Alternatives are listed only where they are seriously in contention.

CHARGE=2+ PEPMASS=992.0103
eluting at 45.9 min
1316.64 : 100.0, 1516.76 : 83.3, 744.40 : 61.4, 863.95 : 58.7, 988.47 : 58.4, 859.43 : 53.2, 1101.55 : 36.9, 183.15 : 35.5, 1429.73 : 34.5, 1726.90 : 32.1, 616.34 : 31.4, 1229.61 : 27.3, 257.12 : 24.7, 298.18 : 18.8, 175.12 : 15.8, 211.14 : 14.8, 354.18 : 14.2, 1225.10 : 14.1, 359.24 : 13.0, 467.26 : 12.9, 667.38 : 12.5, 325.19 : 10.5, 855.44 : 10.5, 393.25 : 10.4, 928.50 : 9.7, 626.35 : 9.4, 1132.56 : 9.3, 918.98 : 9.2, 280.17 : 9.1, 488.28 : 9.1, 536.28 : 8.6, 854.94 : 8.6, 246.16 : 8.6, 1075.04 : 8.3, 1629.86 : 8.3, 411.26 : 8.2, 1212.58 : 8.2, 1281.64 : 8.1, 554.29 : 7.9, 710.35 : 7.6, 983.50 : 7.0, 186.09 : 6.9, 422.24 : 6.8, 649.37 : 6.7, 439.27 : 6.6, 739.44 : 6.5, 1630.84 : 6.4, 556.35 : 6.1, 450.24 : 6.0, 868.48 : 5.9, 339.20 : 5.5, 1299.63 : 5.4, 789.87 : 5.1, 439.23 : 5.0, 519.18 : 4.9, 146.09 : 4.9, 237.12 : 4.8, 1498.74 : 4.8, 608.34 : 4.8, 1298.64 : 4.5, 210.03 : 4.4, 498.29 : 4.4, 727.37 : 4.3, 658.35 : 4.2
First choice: AGQPISLSQLEN(deam)QGAELAR (0.99)
Chemical formula: C83H139N25O31 | Monoisotopic mass: 1982.0069 Da | Mass error: -0.4 ppm | Cleavages seen: 15 of 18 | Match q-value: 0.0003 | Protein match: Photosystem I assembly protein Ycf4 (ycf4, P72705) | Residues: 161-179 | Protein's organism: Synechocystis sp. | Neutral mass: 1982.006 Da | Stretches of unproven order: A1-Q3, G14-A15
Explained peaks:
  175.12 y1
  183.15 internal PI-CO
  186.09 internal GQ
  211.14 internal PI
  246.16 y2
  257.12 b3
  280.17 internal PIS-H2O
  298.18 internal PIS
  339.20 internal QPI
  354.18 b4
  359.24 y3
  411.26 internal PISL
  439.27 a5
  450.24 b5-NH3
  467.26 b5
  488.28 y4
  498.29 internal PISLS
  536.28 b6-H2O
  554.29 b6
  616.34 y6
  626.35 internal PISLSQ
  649.37 b7-H2O
  667.38 b7
  727.37 y7-NH3
  744.40 y7
  854.94 y16-H2O^2
  855.44 y16-NH3^2
  859.43 y8
  863.95 y16^2
  918.98 y17-H2O^2
  983.50 parent-NH3^2
  988.47 y9
  1101.55 y10
  1212.58 y11-NH3
  1229.61 y11
  1298.64 y12-H2O
  1299.63 y12-NH3
  1316.64 y12
  1429.73 y13
  1498.74 y14-H2O
  1516.76 y14
  1629.86 y15
  1726.90 y16

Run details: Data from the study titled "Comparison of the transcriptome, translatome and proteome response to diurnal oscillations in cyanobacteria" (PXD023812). Source species: Synechocystis sp. PCC 6803 substr. GT-I. Recorded for this sample: strain: PCC 6803 substrain GT-I; material: cells; medium: BG-11; setting: turbidostat photobioreactor, artificial day-night light regime, 7% CO2. The enzyme used for digestion was trypsin. The fragmentation method was HCD, and the measurements were made on Q Exactive HF.